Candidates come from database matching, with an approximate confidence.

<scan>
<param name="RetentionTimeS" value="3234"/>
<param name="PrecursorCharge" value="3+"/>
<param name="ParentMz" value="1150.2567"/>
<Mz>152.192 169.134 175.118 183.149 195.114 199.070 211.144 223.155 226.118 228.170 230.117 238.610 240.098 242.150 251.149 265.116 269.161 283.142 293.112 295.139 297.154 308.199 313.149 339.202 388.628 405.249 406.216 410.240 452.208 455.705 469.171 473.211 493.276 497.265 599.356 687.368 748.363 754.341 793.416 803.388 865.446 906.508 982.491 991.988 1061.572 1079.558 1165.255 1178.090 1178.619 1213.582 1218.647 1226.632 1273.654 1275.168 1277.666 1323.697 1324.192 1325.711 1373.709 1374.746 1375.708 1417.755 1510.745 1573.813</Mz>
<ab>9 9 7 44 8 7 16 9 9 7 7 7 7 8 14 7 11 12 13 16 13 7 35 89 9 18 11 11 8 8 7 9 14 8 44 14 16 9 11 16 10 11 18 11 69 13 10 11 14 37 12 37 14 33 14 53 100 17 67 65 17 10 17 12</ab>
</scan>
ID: YEPIQATPPPPPLPSQYAQPSQPVTSASLHIH
Certainty: 0.90
Chemical formula: C158H238N40O47
Calculated monoisotopic mass: 3447.7463 Da
Backbone bonds with an ion: 10 of 31
Source protein: Tight junction protein 1 (TJP1, Q07157)
Organism: Homo sapiens
Neutral mass: 3447.748 Da
Residues whose order the peaks leave open: Y1-E2, P3-T7, P11-Q19, P20-Q22, P23-V24, T25-L29, I31-H32
Matched peaks:
m/z 251.149: y2-H2O+
m/z 265.116: a2+
m/z 269.161: y2+
m/z 293.112: b2+
m/z 295.139: internal PSQ-H2O
m/z 297.154: internal AQP
m/z 308.199: internal PPL
m/z 313.149: internal PSQ
m/z 339.202: internal PIQ
m/z 405.249: internal PPPL
m/z 406.216: y3+
m/z 410.240: internal PIQA
m/z 599.356: internal PPPPPL
m/z 687.368: y13++
m/z 803.388: b7+
m/z 865.446: y8+
m/z 1061.572: y10+
m/z 1178.090: y22++
m/z 1226.632: y23++
m/z 1275.168: y24++
m/z 1323.697: y25++
m/z 1324.192: y25++ isotope
m/z 1373.709: y13+

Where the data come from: The sample was sourced from Homo sapiens. Sample details: strain: HEK-293; material: cells; method: Q Exactive shotgun LC-MS/MS. Precursors were fragmented using HCD.